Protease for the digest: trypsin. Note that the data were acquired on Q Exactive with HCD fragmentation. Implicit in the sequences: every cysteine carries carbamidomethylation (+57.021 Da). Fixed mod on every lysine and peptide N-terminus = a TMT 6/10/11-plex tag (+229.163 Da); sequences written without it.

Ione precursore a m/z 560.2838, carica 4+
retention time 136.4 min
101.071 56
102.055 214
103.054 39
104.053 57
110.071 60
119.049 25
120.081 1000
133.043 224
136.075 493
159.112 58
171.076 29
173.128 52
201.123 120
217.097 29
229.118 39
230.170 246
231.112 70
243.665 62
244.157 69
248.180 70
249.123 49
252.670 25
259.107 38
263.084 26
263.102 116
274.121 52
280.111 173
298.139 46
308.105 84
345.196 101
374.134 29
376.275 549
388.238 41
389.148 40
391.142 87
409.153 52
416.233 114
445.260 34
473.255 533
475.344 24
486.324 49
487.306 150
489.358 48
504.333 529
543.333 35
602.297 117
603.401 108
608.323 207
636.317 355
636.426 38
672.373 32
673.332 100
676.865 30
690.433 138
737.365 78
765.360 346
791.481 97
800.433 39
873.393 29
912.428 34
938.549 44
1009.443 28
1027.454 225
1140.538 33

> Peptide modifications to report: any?
No modifications to list.

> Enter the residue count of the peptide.
Peptide length = 15 residues.

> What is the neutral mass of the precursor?
2237.106 Da; that is (m/z − 1.00728) times 4.

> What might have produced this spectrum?
* DAGYEFDICFTSVQK, 0.99

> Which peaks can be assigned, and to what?
101.071 -> immonium Q | 102.055 -> immonium E | 120.081 -> immonium F | 133.043 -> immonium C(cam) | 136.075 -> immonium Y | 201.123 -> int DI-CO | 229.118 -> int DI | 230.170 -> cleaved tag | 231.112 -> int FT-H2O | 244.157 -> y2-NH3(2+) | 249.123 -> int FT | 252.670 -> y2(2+) | 263.102 -> int FD | 274.121 -> int IC | 280.111 -> int CF-CO | 308.105 -> int CF | 345.196 -> b1 | 376.275 -> y1 | 388.238 -> a2 | 389.148 -> int DIC | 391.142 -> int CFT-H2O | 409.153 -> int CFT | 416.233 -> b2 | 445.260 -> a3 | 473.255 -> b3 | 486.324 -> y2-H2O | 487.306 -> y2-NH3 | 504.333 -> y2 | 603.401 -> y3 | 608.323 -> a4 | 636.317 -> b4 | 690.433 -> y4 | 737.365 -> a5 | 765.360 -> b5 | 791.481 -> y5 | 912.428 -> b6 | 938.549 -> y6 | 1009.443 -> b7-H2O | 1027.454 -> b7 | 1140.538 -> b8